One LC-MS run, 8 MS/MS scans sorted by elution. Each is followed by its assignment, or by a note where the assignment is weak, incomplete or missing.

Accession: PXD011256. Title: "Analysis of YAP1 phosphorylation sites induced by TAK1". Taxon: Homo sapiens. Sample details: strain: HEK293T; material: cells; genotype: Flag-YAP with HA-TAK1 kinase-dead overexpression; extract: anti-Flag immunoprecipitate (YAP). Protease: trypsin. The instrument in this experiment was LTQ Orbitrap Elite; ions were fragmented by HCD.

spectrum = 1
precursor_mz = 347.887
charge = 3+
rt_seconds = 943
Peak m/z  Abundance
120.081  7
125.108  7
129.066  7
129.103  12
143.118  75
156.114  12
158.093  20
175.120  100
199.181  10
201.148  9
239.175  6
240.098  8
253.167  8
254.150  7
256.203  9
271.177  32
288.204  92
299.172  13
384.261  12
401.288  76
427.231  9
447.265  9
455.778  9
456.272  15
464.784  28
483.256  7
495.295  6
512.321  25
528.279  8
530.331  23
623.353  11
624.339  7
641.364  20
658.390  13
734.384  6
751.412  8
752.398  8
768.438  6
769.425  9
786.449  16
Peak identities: y1 175.120; y2 288.204; y3 401.288; y3++ 201.148; y4 530.331; b4 512.321; b5 641.364; y1-NH3 158.093; y2-NH3 271.177; y3-NH3 384.261; b4-NH3 495.295; b5-H2O 623.353; b5-NH3 624.339
Matches:
* ERLIELIR (toss-up)
* ERLIELLR (toss-up)
The I/L forms fit the peaks equally well.

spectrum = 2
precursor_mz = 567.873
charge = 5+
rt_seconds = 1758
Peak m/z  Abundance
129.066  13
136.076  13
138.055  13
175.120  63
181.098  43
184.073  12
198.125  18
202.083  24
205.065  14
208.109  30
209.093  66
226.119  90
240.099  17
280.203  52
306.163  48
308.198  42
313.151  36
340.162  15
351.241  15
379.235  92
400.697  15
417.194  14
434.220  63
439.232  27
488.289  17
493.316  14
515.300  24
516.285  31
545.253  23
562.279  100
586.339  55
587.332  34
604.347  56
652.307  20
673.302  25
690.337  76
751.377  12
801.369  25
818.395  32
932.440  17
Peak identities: y1 175.120; y2 306.163; y3 434.220; y4 562.279; y5 690.337; y6 818.395; y7 932.440; b2 226.119; b6 604.347; y3-NH3 417.194; y4-NH3 545.253; y6-NH3 801.369; b2-H2O 208.109; b2-NH3 209.093; b5-H2O 515.300; b5-NH3 516.285; b6-H2O 586.339; a2 198.125; int(SN-H2O) 184.073; int(SN) 202.083; int(M(ox)G) 205.065; int(PPL) 308.198; int(PQS) 313.151; int(PQGG) 340.162; int(PPLA) 379.235; int(PQGGV) 439.232
Matches:
* QPPPLAPQSPQGGVM(ox)GGSNSNQQQQMR (very likely)
Modifications: oxidation on M15; Bond coverage: 9 of 26

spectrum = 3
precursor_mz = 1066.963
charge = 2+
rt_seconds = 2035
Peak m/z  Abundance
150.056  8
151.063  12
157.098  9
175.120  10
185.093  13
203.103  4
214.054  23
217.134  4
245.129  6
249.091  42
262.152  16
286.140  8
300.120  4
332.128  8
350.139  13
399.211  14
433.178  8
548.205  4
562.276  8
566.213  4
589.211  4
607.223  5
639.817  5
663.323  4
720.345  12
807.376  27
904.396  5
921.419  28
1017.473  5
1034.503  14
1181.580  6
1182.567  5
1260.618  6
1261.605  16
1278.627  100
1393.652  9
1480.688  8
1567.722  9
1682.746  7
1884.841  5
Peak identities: none
Matches: unassigned
Seems to contain ions of: TM(ox)TTNSSDPFLNSGTYHSR (2+, m/z 1066.48): y1 175.120; b2 249.091; y2 262.152; b3 350.139; y3 399.211; y4 562.276; y5 663.323; y6 720.345; y7 807.376; y8 921.419; y9 1034.503; y11 1278.627; y12 1393.652; y13 1480.688; y14 1567.722

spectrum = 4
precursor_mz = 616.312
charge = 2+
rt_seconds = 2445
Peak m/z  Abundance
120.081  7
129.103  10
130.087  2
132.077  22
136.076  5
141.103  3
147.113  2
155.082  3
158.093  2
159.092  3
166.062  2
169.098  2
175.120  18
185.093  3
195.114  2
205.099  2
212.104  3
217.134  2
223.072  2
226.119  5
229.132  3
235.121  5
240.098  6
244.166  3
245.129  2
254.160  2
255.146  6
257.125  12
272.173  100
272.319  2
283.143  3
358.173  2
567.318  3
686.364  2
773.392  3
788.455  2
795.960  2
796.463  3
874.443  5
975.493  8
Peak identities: none
Matches: none found

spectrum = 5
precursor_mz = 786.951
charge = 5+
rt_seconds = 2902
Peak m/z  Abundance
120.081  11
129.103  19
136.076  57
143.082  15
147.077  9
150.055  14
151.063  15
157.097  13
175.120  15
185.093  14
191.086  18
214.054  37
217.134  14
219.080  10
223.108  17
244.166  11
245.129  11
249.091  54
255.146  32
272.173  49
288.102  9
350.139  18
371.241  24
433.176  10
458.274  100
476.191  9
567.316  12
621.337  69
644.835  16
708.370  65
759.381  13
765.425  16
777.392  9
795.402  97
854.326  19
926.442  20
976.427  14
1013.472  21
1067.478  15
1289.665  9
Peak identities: y1 175.120; y2 272.173; y3 371.241; y4 458.274; y5 621.337; y6 708.370; y7 795.402; y8 926.442; y9 1013.472; b2 249.091; b3 350.139; b8 854.326; y2-NH3 255.146; y7-H2O 777.392; b2-CH4SO 185.093; b4-H2O 433.176; int(SM-CO) 191.086; int(PF-CO) 217.134; int(SM) 219.080; int(PF) 245.129; Imm-F 120.081; Imm-Y 136.076
Matches:
* TM(ox)TTNSSDPFLNSGTYHSRDESTDSGLSMSSYSVPR (very likely)
Modifications: oxidation on M2; Bond coverage: 12 of 35

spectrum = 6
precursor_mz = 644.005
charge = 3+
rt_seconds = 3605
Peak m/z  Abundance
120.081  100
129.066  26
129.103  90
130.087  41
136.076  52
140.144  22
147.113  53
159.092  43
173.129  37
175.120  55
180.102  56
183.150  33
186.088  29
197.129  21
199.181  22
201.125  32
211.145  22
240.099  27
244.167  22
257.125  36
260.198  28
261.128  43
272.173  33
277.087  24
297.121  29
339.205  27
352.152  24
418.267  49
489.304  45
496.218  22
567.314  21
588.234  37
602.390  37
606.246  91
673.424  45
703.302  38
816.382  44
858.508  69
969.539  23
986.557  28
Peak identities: y1 147.113; y2 260.198; y4 418.267; y5 489.304; y6 602.390; y7 673.424; y9 858.508; y10 986.557; b2 261.128; b5 606.246; b6 703.302; b7 816.382; y1-H2O 129.103; y1-NH3 130.087; y4-NH3++ 201.125; y10-NH3 969.539; b2-CH4SO 197.129; b5-H2O 588.234; int(PL-CO) 183.150; int(QG) 186.088; int(PL) 211.145; int(QQ) 257.125; int(M(ox)E) 277.087; int(PLQ) 339.205
Matches:
* IM(ox)ETDPLQQGQALASALK (near certain)
Modifications: oxidation on M2; Bond coverage: 12 of 17

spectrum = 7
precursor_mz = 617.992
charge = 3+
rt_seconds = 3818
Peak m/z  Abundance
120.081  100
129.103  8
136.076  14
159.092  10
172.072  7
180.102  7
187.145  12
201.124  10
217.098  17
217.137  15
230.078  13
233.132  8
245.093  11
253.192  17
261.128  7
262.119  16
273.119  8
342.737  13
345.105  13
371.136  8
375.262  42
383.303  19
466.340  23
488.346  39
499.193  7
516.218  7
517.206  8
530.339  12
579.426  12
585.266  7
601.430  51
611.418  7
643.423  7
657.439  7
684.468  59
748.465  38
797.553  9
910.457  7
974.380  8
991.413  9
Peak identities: none
Matches: none found

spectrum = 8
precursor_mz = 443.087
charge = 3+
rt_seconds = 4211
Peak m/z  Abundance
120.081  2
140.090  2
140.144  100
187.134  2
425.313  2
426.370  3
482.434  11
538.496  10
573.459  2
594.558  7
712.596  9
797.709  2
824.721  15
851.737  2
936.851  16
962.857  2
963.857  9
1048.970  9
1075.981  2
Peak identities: none
Matches: no reliable match